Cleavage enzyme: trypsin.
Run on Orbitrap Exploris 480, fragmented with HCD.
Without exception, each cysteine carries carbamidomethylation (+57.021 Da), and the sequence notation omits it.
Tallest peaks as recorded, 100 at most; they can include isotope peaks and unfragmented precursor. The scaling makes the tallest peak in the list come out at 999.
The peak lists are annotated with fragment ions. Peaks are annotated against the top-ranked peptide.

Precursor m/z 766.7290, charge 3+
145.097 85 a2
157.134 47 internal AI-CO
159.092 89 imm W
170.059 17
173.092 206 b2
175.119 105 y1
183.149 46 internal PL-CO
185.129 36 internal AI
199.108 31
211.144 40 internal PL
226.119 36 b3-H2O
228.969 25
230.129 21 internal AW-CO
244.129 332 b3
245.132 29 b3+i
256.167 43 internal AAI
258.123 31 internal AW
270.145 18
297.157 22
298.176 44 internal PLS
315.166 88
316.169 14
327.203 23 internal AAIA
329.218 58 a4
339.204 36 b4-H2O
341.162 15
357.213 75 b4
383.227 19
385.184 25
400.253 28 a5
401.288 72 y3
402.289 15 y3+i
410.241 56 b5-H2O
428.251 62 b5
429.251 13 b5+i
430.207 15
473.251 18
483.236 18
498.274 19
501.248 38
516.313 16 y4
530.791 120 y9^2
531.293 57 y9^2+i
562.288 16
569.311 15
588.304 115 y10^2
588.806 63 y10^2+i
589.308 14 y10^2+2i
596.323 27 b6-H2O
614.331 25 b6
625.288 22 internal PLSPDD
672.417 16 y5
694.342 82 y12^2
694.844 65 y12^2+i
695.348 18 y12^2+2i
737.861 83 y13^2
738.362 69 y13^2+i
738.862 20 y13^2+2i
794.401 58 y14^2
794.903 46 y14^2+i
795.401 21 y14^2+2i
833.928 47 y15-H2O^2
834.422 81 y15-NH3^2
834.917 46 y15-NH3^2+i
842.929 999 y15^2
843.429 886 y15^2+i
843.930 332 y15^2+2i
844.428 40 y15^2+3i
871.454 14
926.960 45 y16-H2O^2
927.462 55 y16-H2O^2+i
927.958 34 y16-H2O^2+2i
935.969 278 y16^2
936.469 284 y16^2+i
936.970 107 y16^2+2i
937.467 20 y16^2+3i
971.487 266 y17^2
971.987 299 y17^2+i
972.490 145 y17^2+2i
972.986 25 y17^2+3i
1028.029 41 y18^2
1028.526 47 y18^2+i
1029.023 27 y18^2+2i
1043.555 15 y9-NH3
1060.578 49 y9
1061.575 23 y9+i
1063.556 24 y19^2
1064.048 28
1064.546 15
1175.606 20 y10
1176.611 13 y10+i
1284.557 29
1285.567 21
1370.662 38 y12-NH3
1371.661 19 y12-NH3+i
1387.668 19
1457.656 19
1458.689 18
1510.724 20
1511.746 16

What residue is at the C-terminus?
R, that is, arginine.

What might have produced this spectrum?
TAAIAWPLSPDDATSERDIIR
Assignment confidence: 0.99
Other contenders: none in contention

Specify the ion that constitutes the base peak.
The identity of the m/z 842.929 peak is y15^2: the last 15 residues (PLSPDDATSERDIIR), charge 2+.

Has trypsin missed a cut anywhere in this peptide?
Uncut after R17; total 1.

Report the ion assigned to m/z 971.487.
It is y17^2 at m/z 971.487: the last 17 residues (AWPLSPDDATSERDIIR), charge 2+.

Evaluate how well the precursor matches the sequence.
Calculation gives m/z 766.7290, hence an error of 0.0 ppm.